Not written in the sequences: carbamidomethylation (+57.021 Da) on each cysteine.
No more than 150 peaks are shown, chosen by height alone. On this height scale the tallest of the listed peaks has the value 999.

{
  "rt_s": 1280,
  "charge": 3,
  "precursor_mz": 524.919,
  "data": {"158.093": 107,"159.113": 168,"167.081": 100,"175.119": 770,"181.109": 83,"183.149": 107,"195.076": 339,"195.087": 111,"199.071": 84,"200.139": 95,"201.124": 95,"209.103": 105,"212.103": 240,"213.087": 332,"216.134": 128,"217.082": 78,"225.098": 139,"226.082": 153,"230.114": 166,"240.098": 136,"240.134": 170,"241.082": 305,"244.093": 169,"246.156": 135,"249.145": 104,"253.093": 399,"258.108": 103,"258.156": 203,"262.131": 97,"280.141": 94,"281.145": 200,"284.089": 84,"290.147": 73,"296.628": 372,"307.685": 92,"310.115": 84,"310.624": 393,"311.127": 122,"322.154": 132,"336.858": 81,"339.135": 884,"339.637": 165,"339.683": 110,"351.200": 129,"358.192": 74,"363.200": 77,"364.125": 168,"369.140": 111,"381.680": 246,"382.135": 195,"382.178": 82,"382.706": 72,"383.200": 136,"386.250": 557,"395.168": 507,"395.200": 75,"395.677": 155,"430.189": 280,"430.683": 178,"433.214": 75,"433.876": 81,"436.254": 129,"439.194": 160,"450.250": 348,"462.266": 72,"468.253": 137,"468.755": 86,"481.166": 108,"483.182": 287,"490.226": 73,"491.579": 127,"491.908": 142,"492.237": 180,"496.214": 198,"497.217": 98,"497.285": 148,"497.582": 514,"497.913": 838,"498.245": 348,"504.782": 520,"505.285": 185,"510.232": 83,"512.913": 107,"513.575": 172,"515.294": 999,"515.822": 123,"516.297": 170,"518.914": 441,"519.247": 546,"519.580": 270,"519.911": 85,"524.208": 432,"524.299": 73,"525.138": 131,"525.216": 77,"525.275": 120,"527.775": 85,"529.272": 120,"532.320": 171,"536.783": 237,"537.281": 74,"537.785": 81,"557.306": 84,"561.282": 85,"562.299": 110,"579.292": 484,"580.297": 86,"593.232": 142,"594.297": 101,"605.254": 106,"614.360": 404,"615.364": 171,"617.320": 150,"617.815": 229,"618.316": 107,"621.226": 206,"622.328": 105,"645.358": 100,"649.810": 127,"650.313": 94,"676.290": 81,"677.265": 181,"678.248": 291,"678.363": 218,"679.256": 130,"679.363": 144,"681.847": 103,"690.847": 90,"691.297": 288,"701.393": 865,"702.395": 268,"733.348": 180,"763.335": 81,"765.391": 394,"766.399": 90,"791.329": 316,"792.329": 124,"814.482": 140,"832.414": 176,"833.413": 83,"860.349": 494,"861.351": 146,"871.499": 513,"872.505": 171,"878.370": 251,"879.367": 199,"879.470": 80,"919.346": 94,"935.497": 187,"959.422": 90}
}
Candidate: QEQDHGLSVEKM[+15.9949]R, 99%
Modifications: oxidation on M12
Calculated mass: 1571.7362 Da
Cleavages seen: 10 of 12
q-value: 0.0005
Order not shown by the fragments: Q1-E2, G6-L7
Fragment matches: [(175.12, "y1+ +R"), (322.15, "y2+ +M[+15.9949]"), (450.25, "y3+ +K"), (579.29, "y4+ +E"), (290.15, "y4++"), (678.36, "y5+ +V"), (339.68, "y5++"), (765.39, "y6+ +S"), (383.20, "y6++"), (935.50, "y8+ +GL"), (468.25, "y8++"), (536.78, "y9++ +H"), (594.30, "y10++ +D"), (258.11, "b2+ +QE"), (158.09, "y1-NH3+"), (258.16, "y2-CH4SO+"), (386.25, "y3-CH4SO+"), (515.29, "y4-CH4SO+"), (561.28, "y4-H2O+"), (281.15, "y4-H2O++"), (614.36, "y5-CH4SO+"), (307.69, "y5-CH4SO++"), (701.39, "y6-CH4SO+"), (351.20, "y6-CH4SO++"), (814.48, "y7-CH4SO+"), (871.50, "y8-CH4SO+"), (436.25, "y8-CH4SO++"), (504.78, "y9-CH4SO++"), (527.78, "y9-H2O++"), (562.30, "y10-CH4SO++"), (649.81, "y11-NH3++"), (240.10, "b2-H2O+"), (241.08, "b2-NH3+"), (369.14, "b3-NH3+"), (483.18, "b4-H2O+"), (621.23, "b5-NH3+"), (310.62, "b5-H2O++"), (677.27, "b6-H2O+"), (678.25, "b6-NH3+"), (339.14, "b6-H2O++"), (791.33, "b7-NH3+"), (395.68, "b7-H2O++"), (878.37, "b8-NH3+"), (439.19, "b8-H2O++"), (230.11, "a2+"), (518.91, "precursor-H2O+++"), (519.25, "precursor-NH3+++"), (310.12, "internal DHG"), (395.20, "internal HGLS"), (311.13, "b5-H2O++ isotope"), (339.64, "b6-H2O++ isotope"), (468.76, "y8++ isotope"), (505.29, "y9-CH4SO++ isotope"), (516.30, "y4-CH4SO+ isotope"), (519.58, "precursor-NH3+++ isotope"), (519.91, "precursor-NH3+++ 2nd isotope"), (537.28, "y9++ isotope"), (537.79, "y9++ 2nd isotope"), (580.30, "y4+ isotope"), (615.36, "y5-CH4SO+ isotope"), (650.31, "y11-NH3++ isotope"), (679.26, "b6-NH3+ isotope"), (679.36, "y5+ isotope"), (702.40, "y6-CH4SO+ isotope"), (766.40, "y6+ isotope"), (792.33, "b7-NH3+ isotope"), (872.51, "y8-CH4SO+ isotope"), (879.37, "b8-NH3+ isotope")]

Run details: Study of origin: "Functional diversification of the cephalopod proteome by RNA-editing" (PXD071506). Species listed for the study: Homo sapiens and Doryteuthis pealeii. The digestion used trypsin. Spectra from Orbitrap Exploris 480, fragmentation method HCD.